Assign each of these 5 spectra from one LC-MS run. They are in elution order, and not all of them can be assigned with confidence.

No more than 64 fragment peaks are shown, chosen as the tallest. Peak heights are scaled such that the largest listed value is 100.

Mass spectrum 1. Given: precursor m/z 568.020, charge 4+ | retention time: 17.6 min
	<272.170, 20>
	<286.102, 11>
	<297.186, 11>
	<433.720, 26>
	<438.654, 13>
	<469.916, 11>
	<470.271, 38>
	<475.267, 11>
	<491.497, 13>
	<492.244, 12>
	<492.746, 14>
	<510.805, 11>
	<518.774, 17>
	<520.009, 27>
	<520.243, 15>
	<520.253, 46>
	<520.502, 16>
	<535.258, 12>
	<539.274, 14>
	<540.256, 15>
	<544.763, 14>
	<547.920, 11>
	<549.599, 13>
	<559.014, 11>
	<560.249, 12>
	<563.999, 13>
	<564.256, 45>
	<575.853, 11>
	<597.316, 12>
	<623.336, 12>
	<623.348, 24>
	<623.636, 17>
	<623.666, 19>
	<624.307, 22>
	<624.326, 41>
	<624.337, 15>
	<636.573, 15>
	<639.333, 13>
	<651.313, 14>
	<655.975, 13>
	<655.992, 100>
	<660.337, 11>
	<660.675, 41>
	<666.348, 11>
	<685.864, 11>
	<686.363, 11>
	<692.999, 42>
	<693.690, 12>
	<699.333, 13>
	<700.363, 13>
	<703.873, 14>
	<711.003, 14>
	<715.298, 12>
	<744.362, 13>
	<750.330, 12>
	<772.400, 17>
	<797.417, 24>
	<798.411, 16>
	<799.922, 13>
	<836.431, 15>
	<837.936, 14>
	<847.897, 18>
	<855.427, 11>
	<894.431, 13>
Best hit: SSEPVQHEESIRKPS[Phospho]PEPR
Estimated confidence: 60%
Alternative assignments: SSEPVQHEES[Phospho]IRKPSPEPR 25%
The doubt is over which residue is modified.
Marked peaks (best match):
	<272.170, 20> <y2>
	<286.102, 11> <b3-H2O>
	<297.186, 11> <?>
	<433.720, 26> <?>
	<438.654, 13> <?>
	<469.916, 11> <?>
	<470.271, 38> <?>
	<475.267, 11> <?>
	<491.497, 13> <?>
	<492.244, 12> <y16++++>
	<492.746, 14> <?>
	<510.805, 11> <?>
	<518.774, 17> <?>
	<520.009, 27> <?>
	<520.243, 15> <?>
	<520.253, 46> <?>
	<520.502, 16> <?>
	<535.258, 12> <?>
	<539.274, 14> <?>
	<540.256, 15> <?>
	<544.763, 14> <?>
	<547.920, 11> <y13+++>
	<549.599, 13> <?>
	<559.014, 11> <?>
	<560.249, 12> <?>
	<563.999, 13> <?>
	<564.256, 45> <?>
	<575.853, 11> <?>
	<597.316, 12> <?>
	<623.336, 12> <?>
	<623.348, 24> <?>
	<623.636, 17> <y15+++>
	<623.666, 19> <?>
	<624.307, 22> <?>
	<624.326, 41> <?>
	<624.337, 15> <?>
	<636.573, 15> <?>
	<639.333, 13> <?>
	<651.313, 14> <?>
	<655.975, 13> <?>
	<655.992, 100> <y16+++>
	<660.337, 11> <?>
	<660.675, 41> <?>
	<666.348, 11> <?>
	<685.864, 11> <?>
	<686.363, 11> <?>
	<692.999, 42> <?>
	<693.690, 12> <?>
	<699.333, 13> <?>
	<700.363, 13> <?>
	<703.873, 14> <y12-H3PO4++>
	<711.003, 14> <?>
	<715.298, 12> <?>
	<744.362, 13> <y12-NH3++>
	<750.330, 12> <?>
	<772.400, 17> <y13-H3PO4++>
	<797.417, 24> <?>
	<798.411, 16> <?>
	<799.922, 13> <?>
	<836.431, 15> <y14-H3PO4++>
	<837.936, 14> <?>
	<847.897, 18> <?>
	<855.427, 11> <?>
	<894.431, 13> <?>

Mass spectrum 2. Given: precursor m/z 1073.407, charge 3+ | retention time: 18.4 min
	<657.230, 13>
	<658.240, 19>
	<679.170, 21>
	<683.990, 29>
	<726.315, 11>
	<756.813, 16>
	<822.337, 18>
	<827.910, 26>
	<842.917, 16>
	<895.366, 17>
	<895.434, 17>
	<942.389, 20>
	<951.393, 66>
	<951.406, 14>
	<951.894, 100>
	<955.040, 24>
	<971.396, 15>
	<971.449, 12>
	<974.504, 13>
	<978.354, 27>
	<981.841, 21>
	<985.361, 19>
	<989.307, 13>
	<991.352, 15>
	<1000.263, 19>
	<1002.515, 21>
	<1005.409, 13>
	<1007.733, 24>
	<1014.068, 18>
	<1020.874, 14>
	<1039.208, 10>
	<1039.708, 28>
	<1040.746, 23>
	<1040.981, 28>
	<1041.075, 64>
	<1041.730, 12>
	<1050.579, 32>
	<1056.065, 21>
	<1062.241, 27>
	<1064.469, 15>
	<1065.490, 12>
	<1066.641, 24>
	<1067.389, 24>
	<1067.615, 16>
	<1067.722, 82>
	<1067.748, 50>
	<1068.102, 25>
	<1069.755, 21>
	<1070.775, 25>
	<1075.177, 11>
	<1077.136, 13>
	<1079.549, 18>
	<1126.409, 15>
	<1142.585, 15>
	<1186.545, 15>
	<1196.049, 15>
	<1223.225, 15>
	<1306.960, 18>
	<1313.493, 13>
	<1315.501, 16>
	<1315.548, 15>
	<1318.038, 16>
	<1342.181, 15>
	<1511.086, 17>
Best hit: ETQTHENMSQLSEEEQNKDY[Phospho]QDC[Carbamidomethyl]S[Phospho]K
Estimated confidence: 35%
Alternative assignments: ETQTHENMSQLS[Phospho]EEEQNKDY[Phospho]QDC[Carbamidomethyl]SK 5%; ETQTHENMS[Phospho]QLSEEEQNKDY[Phospho]QDC[Carbamidomethyl]SK 5%; ETQTHENMSQLS[Phospho]EEEQNKDYQDC[Carbamidomethyl]S[Phospho]K 5%
The doubt is over which residue is modified.
Marked peaks (best match):
	<657.230, 13> <?>
	<658.240, 19> <?>
	<679.170, 21> <?>
	<683.990, 29> <?>
	<726.315, 11> <b6>
	<756.813, 16> <?>
	<822.337, 18> <b7-H2O>
	<827.910, 26> <?>
	<842.917, 16> <?>
	<895.366, 17> <?>
	<895.434, 17> <?>
	<942.389, 20> <b16-H2O++>
	<951.393, 66> <b16++>
	<951.406, 14> <?>
	<951.894, 100> <b16++ isotope>
	<955.040, 24> <?>
	<971.396, 15> <b8>
	<971.449, 12> <?>
	<974.504, 13> <?>
	<978.354, 27> <?>
	<981.841, 21> <?>
	<985.361, 19> <?>
	<989.307, 13> <?>
	<991.352, 15> <?>
	<1000.263, 19> <?>
	<1002.515, 21> <?>
	<1005.409, 13> <?>
	<1007.733, 24> <?>
	<1014.068, 18> <?>
	<1020.874, 14> <?>
	<1039.208, 10> <?>
	<1039.708, 28> <?>
	<1040.746, 23> <p-H3PO4+++>
	<1040.981, 28> <?>
	<1041.075, 64> <p-H3PO4+++ isotope>
	<1041.730, 12> <?>
	<1050.579, 32> <?>
	<1056.065, 21> <?>
	<1062.241, 27> <?>
	<1064.469, 15> <?>
	<1065.490, 12> <?>
	<1066.641, 24> <?>
	<1067.389, 24> <p-H2O+++>
	<1067.615, 16> <?>
	<1067.722, 82> <p-NH3+++>
	<1067.748, 50> <?>
	<1068.102, 25> <?>
	<1069.755, 21> <?>
	<1070.775, 25> <?>
	<1075.177, 11> <?>
	<1077.136, 13> <?>
	<1079.549, 18> <?>
	<1126.409, 15> <?>
	<1142.585, 15> <?>
	<1186.545, 15> <?>
	<1196.049, 15> <?>
	<1223.225, 15> <?>
	<1306.960, 18> <?>
	<1313.493, 13> <?>
	<1315.501, 16> <b21++>
	<1315.548, 15> <?>
	<1318.038, 16> <?>
	<1342.181, 15> <?>
	<1511.086, 17> <?>

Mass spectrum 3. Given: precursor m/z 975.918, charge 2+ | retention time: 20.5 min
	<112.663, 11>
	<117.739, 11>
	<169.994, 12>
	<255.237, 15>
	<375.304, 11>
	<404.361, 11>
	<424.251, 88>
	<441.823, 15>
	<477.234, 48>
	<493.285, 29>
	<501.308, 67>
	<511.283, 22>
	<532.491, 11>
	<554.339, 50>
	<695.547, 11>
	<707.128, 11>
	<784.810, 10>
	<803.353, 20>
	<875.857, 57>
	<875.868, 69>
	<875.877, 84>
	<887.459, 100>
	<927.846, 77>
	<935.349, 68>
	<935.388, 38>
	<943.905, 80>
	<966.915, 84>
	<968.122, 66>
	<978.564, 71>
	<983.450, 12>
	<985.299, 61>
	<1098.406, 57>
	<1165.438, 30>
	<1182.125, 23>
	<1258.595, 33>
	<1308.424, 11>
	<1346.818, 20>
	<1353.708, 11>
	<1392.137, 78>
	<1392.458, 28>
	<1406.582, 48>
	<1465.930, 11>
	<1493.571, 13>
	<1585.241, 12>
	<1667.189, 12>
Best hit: LSQISAGETEY[Phospho]NTQDSK
Estimated confidence: 85%
Alternative assignments: none found
Bond coverage: 5 of 16
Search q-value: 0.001
Marked peaks:
	<112.663, 11> <?>
	<117.739, 11> <?>
	<169.994, 12> <?>
	<255.237, 15> <?>
	<375.304, 11> <?>
	<404.361, 11> <?>
	<424.251, 88> <b4-H2O>
	<441.823, 15> <?>
	<477.234, 48> <y4>
	<493.285, 29> <?>
	<501.308, 67> <?>
	<511.283, 22> <b5-H2O>
	<532.491, 11> <?>
	<554.339, 50> <?>
	<695.547, 11> <?>
	<707.128, 11> <?>
	<784.810, 10> <?>
	<803.353, 20> <?>
	<875.857, 57> <y15++>
	<875.868, 69> <?>
	<875.877, 84> <?>
	<887.459, 100> <b9>
	<927.846, 77> <?>
	<935.349, 68> <y7>
	<935.388, 38> <?>
	<943.905, 80> <?>
	<966.915, 84> <p-H2O++>
	<968.122, 66> <?>
	<978.564, 71> <?>
	<983.450, 12> <?>
	<985.299, 61> <?>
	<1098.406, 57> <?>
	<1165.438, 30> <y9>
	<1182.125, 23> <?>
	<1258.595, 33> <?>
	<1308.424, 11> <?>
	<1346.818, 20> <?>
	<1353.708, 11> <?>
	<1392.137, 78> <?>
	<1392.458, 28> <?>
	<1406.582, 48> <?>
	<1465.930, 11> <?>
	<1493.571, 13> <?>
	<1585.241, 12> <?>
	<1667.189, 12> <?>

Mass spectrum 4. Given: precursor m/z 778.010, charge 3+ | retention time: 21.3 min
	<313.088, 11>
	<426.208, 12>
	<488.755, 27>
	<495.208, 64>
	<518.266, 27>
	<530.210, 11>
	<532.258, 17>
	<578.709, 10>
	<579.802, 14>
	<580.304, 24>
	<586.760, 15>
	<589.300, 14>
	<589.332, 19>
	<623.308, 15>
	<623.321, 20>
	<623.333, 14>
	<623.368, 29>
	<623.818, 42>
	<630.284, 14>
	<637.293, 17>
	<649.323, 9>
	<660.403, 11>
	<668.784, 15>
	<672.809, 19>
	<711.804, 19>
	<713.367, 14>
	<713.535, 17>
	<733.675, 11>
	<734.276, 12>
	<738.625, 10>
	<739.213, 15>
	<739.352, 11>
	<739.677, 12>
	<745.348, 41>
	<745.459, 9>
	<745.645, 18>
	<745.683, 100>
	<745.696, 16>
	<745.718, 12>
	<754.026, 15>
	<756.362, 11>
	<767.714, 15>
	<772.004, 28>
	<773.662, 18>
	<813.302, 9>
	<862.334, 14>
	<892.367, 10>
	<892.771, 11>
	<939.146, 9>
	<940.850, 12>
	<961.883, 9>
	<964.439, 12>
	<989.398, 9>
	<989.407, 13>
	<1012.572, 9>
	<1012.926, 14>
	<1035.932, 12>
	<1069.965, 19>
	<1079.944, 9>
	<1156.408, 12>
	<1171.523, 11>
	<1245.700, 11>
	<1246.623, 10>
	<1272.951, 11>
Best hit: GHLSRPEAQSLS[Phospho]PY[Phospho]TTSANR
Estimated confidence: 85%
Alternative assignments: none found
Bond coverage: 7 of 19
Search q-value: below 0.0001
Marked peaks:
	<313.088, 11> <?>
	<426.208, 12> <?>
	<488.755, 27> <b9++>
	<495.208, 64> <y8++>
	<518.266, 27> <?>
	<530.210, 11> <?>
	<532.258, 17> <b10++>
	<578.709, 10> <y9++>
	<579.802, 14> <b11-H2O++>
	<580.304, 24> <b11-NH3++>
	<586.760, 15> <?>
	<589.300, 14> <?>
	<589.332, 19> <?>
	<623.308, 15> <?>
	<623.321, 20> <b12-H3PO4++>
	<623.333, 14> <?>
	<623.368, 29> <?>
	<623.818, 42> <?>
	<630.284, 14> <?>
	<637.293, 17> <?>
	<649.323, 9> <y6>
	<660.403, 11> <?>
	<668.784, 15> <?>
	<672.809, 19> <?>
	<711.804, 19> <?>
	<713.367, 14> <?>
	<713.535, 17> <?>
	<733.675, 11> <?>
	<734.276, 12> <y12-NH3++>
	<738.625, 10> <?>
	<739.213, 15> <?>
	<739.352, 11> <?>
	<739.677, 12> <?>
	<745.348, 41> <p-H3PO4+++>
	<745.459, 9> <?>
	<745.645, 18> <?>
	<745.683, 100> <p-H3PO4+++ isotope>
	<745.696, 16> <?>
	<745.718, 12> <?>
	<754.026, 15> <?>
	<756.362, 11> <?>
	<767.714, 15> <?>
	<772.004, 28> <p-H2O+++>
	<773.662, 18> <?>
	<813.302, 9> <?>
	<862.334, 14> <?>
	<892.367, 10> <y7>
	<892.771, 11> <?>
	<939.146, 9> <?>
	<940.850, 12> <?>
	<961.883, 9> <?>
	<964.439, 12> <?>
	<989.398, 9> <?>
	<989.407, 13> <y8>
	<1012.572, 9> <?>
	<1012.926, 14> <y17++>
	<1035.932, 12> <?>
	<1069.965, 19> <?>
	<1079.944, 9> <?>
	<1156.408, 12> <y9>
	<1171.523, 11> <y10-H3PO4>
	<1245.700, 11> <?>
	<1246.623, 10> <?>
	<1272.951, 11> <?>

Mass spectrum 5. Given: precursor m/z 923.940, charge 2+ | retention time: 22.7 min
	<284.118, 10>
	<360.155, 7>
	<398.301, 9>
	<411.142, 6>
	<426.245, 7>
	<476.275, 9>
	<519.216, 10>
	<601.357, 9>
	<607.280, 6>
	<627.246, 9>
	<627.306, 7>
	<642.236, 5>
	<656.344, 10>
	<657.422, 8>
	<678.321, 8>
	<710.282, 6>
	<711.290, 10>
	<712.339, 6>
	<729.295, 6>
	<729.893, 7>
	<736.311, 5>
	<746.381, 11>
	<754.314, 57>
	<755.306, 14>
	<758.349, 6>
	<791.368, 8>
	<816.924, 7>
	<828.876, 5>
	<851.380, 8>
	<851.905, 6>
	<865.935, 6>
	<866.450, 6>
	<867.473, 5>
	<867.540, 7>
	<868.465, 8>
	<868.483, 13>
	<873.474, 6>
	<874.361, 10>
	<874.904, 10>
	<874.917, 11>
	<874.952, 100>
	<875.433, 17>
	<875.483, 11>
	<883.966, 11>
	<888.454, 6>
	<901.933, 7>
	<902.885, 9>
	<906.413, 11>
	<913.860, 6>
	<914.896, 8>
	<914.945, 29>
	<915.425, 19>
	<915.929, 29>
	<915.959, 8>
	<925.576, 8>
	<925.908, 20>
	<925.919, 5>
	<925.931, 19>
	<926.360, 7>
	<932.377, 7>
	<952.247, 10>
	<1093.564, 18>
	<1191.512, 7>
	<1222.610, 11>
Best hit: RSS[Phospho]ITEPEGPGGPNIQK
Estimated confidence: 50%
Alternative assignments: RS[Phospho]SITEPEGPGGPNIQK 45%
The doubt is over which residue is modified.
Marked peaks (best match):
	<284.118, 10> <?>
	<360.155, 7> <?>
	<398.301, 9> <?>
	<411.142, 6> <b3>
	<426.245, 7> <b4-H3PO4>
	<476.275, 9> <?>
	<519.216, 10> <b9++>
	<601.357, 9> <?>
	<607.280, 6> <?>
	<627.246, 9> <?>
	<627.306, 7> <?>
	<642.236, 5> <?>
	<656.344, 10> <b6-H3PO4>
	<657.422, 8> <?>
	<678.321, 8> <?>
	<710.282, 6> <?>
	<711.290, 10> <?>
	<712.339, 6> <?>
	<729.295, 6> <?>
	<729.893, 7> <?>
	<736.311, 5> <b6-H2O>
	<746.381, 11> <?>
	<754.314, 57> <b6>
	<755.306, 14> <?>
	<758.349, 6> <?>
	<791.368, 8> <?>
	<816.924, 7> <?>
	<828.876, 5> <?>
	<851.380, 8> <b7>
	<851.905, 6> <?>
	<865.935, 6> <?>
	<866.450, 6> <?>
	<867.473, 5> <y9>
	<867.540, 7> <?>
	<868.465, 8> <?>
	<868.483, 13> <?>
	<873.474, 6> <?>
	<874.361, 10> <?>
	<874.904, 10> <?>
	<874.917, 11> <?>
	<874.952, 100> <p-H3PO4++>
	<875.433, 17> <?>
	<875.483, 11> <?>
	<883.966, 11> <?>
	<888.454, 6> <?>
	<901.933, 7> <?>
	<902.885, 9> <?>
	<906.413, 11> <?>
	<913.860, 6> <?>
	<914.896, 8> <?>
	<914.945, 29> <p-H2O++>
	<915.425, 19> <p-NH3++>
	<915.929, 29> <p-NH3++ isotope>
	<915.959, 8> <?>
	<925.576, 8> <?>
	<925.908, 20> <?>
	<925.919, 5> <?>
	<925.931, 19> <?>
	<926.360, 7> <?>
	<932.377, 7> <?>
	<952.247, 10> <?>
	<1093.564, 18> <y11>
	<1191.512, 7> <b11>
	<1222.610, 11> <y12>

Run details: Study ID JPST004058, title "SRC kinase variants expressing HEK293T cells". Sample source (organism): Homo sapiens. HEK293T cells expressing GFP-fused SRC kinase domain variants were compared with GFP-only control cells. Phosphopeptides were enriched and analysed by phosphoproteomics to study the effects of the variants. Recorded for this sample: strain: HEK293T; material: cell lysate; extract: TiO2 phosphopeptide enrichment. Proteolysis: trypsin.